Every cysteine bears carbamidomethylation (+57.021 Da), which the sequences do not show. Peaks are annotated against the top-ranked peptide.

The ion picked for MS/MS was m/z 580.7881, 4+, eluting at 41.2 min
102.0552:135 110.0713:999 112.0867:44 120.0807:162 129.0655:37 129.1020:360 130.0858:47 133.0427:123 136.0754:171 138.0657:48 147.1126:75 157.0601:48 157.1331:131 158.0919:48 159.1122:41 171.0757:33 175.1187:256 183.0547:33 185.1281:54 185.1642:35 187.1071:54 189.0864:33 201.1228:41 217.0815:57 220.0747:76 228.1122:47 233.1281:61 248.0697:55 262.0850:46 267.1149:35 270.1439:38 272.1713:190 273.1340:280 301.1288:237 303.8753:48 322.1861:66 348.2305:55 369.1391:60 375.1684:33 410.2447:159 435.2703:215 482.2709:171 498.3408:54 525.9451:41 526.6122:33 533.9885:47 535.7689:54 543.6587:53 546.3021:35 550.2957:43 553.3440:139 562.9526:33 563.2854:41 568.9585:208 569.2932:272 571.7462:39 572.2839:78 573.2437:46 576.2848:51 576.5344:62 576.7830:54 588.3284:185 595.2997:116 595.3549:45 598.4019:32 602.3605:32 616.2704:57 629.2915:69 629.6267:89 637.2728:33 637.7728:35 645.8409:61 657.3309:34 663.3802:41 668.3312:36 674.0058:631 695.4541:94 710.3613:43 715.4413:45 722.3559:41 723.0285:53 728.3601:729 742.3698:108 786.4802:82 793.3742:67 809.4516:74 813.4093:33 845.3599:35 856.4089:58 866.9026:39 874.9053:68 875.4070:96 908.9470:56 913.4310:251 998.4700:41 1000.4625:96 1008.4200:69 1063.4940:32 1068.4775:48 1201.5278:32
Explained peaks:
| m/z | ion |
|---|---|
| 175.12 | y1 +R |
| 435.27 | y3 +FI |
| 550.30 | y4 +D |
| 663.38 | y5 +L |
| 410.24 | y6^2 +R |
| 588.33 | y9^2 +QID |
| 645.84 | y10^2 +D |
| 710.36 | y11^2 +E |
| 525.95 | y12^3 +R |
| 568.96 | y13^3 +E |
| 674.01 | y16^3 +SVE |
| 728.36 | y17^3 +Y |
| 301.13 | b2 +HY |
| 616.27 | b5 +SVE |
| 573.24 | b9^2 |
| 637.27 | b10^2 +Q |
| 629.29 | b15^3 |
| 158.09 | y1-NH3 |
| 908.95 | y14-NH3^2 |
| 273.13 | a2 |
| 576.28 | parent-H2O^4 |
| 576.53 | parent-NH3^4 |
| 159.11 | int. SV-CO |
| 187.11 | int. SV |
| 102.06 | immonium E |
| 110.07 | immonium H |
| 112.09 | immonium R-NH3 |
| 120.08 | immonium F |
| 136.08 | immonium Y |
| 569.29 | y13^3 iso1 |
| 576.78 | parent-NH3^4 iso1 |
| 629.63 | b15^3 iso1 |
| 637.77 | b10^2 iso1 |
First choice: HYSVEEREDQIDRLDFIR
How sure: very high
Next best: none in contention
Modifications: none
Theoretical neutral mass: 2319.1244 Da
Mass error: -0.5 ppm
Bond coverage: 13 of 17
Measured neutral mass: 2319.123 Da

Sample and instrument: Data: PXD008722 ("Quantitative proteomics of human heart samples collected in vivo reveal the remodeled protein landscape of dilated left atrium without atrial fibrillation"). The sample was sourced from Homo sapiens. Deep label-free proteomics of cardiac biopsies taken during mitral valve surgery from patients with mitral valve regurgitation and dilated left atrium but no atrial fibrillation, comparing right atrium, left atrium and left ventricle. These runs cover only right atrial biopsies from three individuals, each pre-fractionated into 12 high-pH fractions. The sample: material: right atrium biopsy; clinical group: mitral valve regurgitation; fraction: 3. Cleavage enzyme: trypsin. Measured on Q Exactive (HCD).